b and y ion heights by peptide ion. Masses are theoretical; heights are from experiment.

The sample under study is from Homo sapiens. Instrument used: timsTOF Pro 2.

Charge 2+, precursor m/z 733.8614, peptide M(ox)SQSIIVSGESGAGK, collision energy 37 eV
450.165	49	b4
605.289	21	y7
791.389	81	y9
904.473	100	y10
1017.557	53	y11
1104.589	10	y12

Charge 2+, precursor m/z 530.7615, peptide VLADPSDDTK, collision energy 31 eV
213.160	16	b2
248.160	35	y2
284.197	35	b3
363.187	12	y3
399.224	20	b4
478.214	24	y4
565.246	20	y5
662.299	82	y6
777.326	100	y7
813.362	35	b8
848.363	74	y8
961.447	43	y9

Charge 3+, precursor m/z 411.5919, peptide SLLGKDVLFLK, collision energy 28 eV
260.197	53	y2
407.265	100	y3
431.773	37	y7++
460.284	63	y8++
499.324	27	b5
516.826	61	y9++
520.349	38	y4
614.351	35	b6
619.418	69	y5
713.419	25	b7
734.445	86	y6
862.540	21	y7
919.561	75	y8
1032.645	26	y9

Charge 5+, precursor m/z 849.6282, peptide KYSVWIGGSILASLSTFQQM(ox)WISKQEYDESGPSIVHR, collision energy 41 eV
262.669	5	y4++
312.178	36	y2
354.711	58	y6++
379.198	35	b3
383.222	47	y7++
411.246	47	y3
417.729	70	b7++
426.738	51	y8++
489.756	64	b9++
491.259	86	y9++
524.330	14	y4
546.298	52	b10++
602.840	75	b11++
611.362	35	y5
638.358	68	b12++
664.345	24	b5
694.826	41	y12++
708.415	45	y6
758.855	36	y13++
765.437	77	y7
777.429	59	b6
781.932	63	b15++
822.902	49	y14++
834.451	39	b7
852.469	35	y8
866.418	53	y15++
891.472	44	b8
922.961	100	y16++
978.504	42	b9
981.511	44	y9
1089.518	29	y18++
1091.588	43	b10
1096.538	33	y10
1153.547	60	y19++
1204.672	36	b11
1217.576	26	y20++
1259.601	25	y11
1291.111	30	y21++
1362.742	53	b13
1385.151	35	y23++

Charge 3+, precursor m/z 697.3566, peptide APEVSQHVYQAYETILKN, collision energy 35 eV
261.156	38	y2
298.140	64	b3
374.240	35	y3
375.182	49	b7++
397.208	34	b4
424.717	48	b8++
484.240	17	b5
487.324	17	y4
506.248	41	b9++
570.278	45	b10++
588.372	13	y5
605.796	80	b11++
612.299	36	b6
671.356	27	y11++
687.328	70	b12++
717.414	80	y6
739.886	38	y12++
749.358	53	b7
751.849	29	b13++
802.373	81	b14++
803.915	36	y13++
847.431	33	y14++
848.426	25	b8
858.915	24	b15++
880.477	46	y7
896.965	37	y15++
951.515	41	y8
961.486	37	y16++
979.505	48	b17++
1010.013	8	y17++
1011.489	19	b9
1079.573	100	y9
1139.548	34	b10
1210.585	40	b11
1242.636	25	y10
1478.764	22	y12

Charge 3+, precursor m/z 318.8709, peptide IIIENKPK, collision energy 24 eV
244.166	62	y2
364.719	28	y6++
372.261	79	y3
421.261	29	y7++
486.303	100	y4
615.346	85	y5
728.430	99	y6

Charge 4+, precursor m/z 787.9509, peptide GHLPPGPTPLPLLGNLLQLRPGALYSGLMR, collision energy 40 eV
308.172	23	b3
379.203	26	b8++
405.224	24	b4
427.730	13	b9++
476.265	37	y4
484.272	20	b10++
502.277	24	b5
532.781	8	y10++
532.798	33	b11++
559.299	40	b6
563.297	18	y5
589.340	58	b12++
610.832	34	y11++
656.352	16	b7
667.374	52	y12++
674.393	20	b14++
726.360	26	y6
731.403	30	y13++
731.414	26	b15++
757.399	53	b8
787.945	36	y14++
787.956	24	b16++
844.487	29	y15++
844.498	32	b17++
854.452	13	b9
901.509	33	y16++
908.528	17	b18++
910.482	7	y8
930.020	63	y17++
967.503	7	y9
967.536	54	b10
986.562	40	y18++
1043.104	24	y19++
1043.120	14	b20++
1064.556	25	y10
1064.589	10	b11
1091.630	100	y20++
1091.647	25	b21++
1148.172	28	y21++
1155.676	23	b23++
1177.673	18	b12
1196.698	36	y22++

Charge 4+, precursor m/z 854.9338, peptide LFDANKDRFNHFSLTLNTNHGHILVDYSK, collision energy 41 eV
397.208	65	y3
447.224	81	b4
561.267	52	b5
584.809	70	y10++
641.831	75	y11++
689.362	66	b6
753.368	58	b12++
804.389	42	b7
837.472	58	y7
853.426	100	b14++
856.442	57	y15++
912.984	79	y16++
956.500	88	y17++
1031.552	67	y9

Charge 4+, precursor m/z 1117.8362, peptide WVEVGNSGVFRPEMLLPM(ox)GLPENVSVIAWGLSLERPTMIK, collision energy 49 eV
415.198	72	b3
514.266	31	b4
571.287	64	b5
589.338	38	y5
616.315	51	b11++
664.841	70	b12++
685.330	49	b6
729.362	59	b13++
745.439	28	y6
772.362	38	b7
794.882	42	b14++
851.424	53	b15++
907.967	71	b16++
928.452	80	b9
956.493	50	b17++
987.566	24	y8
1007.561	46	y18++
1058.521	36	b19++
1074.598	15	y9
1075.521	92	b10
1115.063	39	b20++
1120.609	100	y20++
1187.682	39	y10
1205.662	55	y22++
1228.111	68	b22++
1231.622	70	b11
1244.703	42	y11
1327.706	67	y24++
1328.675	90	b12
1588.758	35	b14

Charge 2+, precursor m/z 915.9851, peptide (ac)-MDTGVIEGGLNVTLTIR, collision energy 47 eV
389.251	43	y3
447.154	44	b4
502.335	32	y4
546.223	94	b5
603.382	100	y5
659.307	79	b6
702.451	54	y6
788.349	41	b7
816.494	52	y7
902.392	53	b9
929.578	27	y8
986.599	32	y9
1015.477	51	b10
1043.621	59	y10
1172.663	63	y11
1228.588	50	b12
1285.747	19	y12

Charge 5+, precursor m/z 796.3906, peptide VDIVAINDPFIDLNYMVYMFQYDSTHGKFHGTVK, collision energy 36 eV
215.103	16	b2
328.187	11	b3
427.255	23	b4
498.292	36	b5
505.780	23	y9++
556.304	13	y10++
599.820	15	y11++
611.376	29	b6
657.333	26	y12++
725.419	18	b7
738.865	24	y13++
802.894	28	y14++
816.473	11	y7
840.446	8	b8
873.494	26	y8
876.429	63	y15++
937.499	7	b9
941.949	20	y16++
1010.553	10	y9
1023.481	100	y17++
1073.015	21	y18++
1084.567	12	b10
1111.601	7	y10
1138.535	19	y19++
1197.651	4	b11
1220.067	31	y20++
1312.678	9	b12
1313.660	8	y12
1391.144	15	y23++
1425.762	7	b13
1539.805	2	b14

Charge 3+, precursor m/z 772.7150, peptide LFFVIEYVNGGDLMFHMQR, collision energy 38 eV
261.160	43	b2
303.178	53	y2
408.228	57	b3
425.197	72	y6++
434.218	42	y3
507.297	78	b4
539.252	74	y8++
571.277	89	y4
596.273	67	y10++
620.381	21	b5
653.295	91	y11++
702.829	74	y12++
718.345	24	y5
784.361	90	y13++
848.882	34	y14++
849.386	72	y6
905.424	100	y15++
941.963	65	b16++
954.958	77	y16++
1011.555	64	b8
1028.493	67	y17++
1077.497	33	y8
1191.540	49	y10
1305.583	25	y11